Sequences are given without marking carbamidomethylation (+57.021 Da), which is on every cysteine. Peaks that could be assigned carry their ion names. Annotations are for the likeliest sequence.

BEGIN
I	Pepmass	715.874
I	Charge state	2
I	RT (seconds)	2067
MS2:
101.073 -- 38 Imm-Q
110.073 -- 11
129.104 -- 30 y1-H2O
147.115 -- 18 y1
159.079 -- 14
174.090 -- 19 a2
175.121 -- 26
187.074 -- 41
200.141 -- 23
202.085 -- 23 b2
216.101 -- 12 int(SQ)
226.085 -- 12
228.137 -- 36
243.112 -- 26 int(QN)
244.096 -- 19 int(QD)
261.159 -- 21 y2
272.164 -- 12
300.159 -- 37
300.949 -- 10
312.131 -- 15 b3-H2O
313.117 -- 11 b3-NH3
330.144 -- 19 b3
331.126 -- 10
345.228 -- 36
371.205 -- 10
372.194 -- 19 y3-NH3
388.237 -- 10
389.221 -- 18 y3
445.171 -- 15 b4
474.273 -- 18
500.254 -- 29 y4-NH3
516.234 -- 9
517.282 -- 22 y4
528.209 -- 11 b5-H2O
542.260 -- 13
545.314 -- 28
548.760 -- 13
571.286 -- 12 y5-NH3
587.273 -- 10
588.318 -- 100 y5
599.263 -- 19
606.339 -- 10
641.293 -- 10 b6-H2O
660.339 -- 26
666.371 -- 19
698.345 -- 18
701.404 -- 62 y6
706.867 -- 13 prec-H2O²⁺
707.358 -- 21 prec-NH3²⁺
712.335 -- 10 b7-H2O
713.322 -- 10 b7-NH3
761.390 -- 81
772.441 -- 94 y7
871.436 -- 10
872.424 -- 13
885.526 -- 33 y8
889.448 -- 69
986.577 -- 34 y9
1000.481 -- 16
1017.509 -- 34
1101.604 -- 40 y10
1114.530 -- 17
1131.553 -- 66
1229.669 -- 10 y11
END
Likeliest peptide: NSQDTLAIAQQNK [high]
PTMs: none
Formula: C58H99N19O23
Calculated monoisotopic mass: 1429.7161 Da
Matched intensity: 51%
Bonds covered: 11 of 12
Source protein: Class I SAM-dependent methyltransferase (CKN69_03590, A0A2R7ZTL5)
Position in protein: 140-152
Stretches of unproven order: N1-S2
Further peaks fit a co-eluting peptide: DAINQQTDAEGLR/2 at m/z 715.86, with y1 175.121, b2 187.074, b3 300.159, y3 345.228, y4 474.273, y5 545.314, y6 660.339, y7 761.390, y8 889.448, y9 1017.509, y10 1131.553

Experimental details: Recorded for this sample: material: bacterial cells; medium: meat simulation medium; time: exponential growth phase. Proteins were digested with trypsin. Fragmentation was carried out by HCD, with Q Exactive HF-X as the instrument.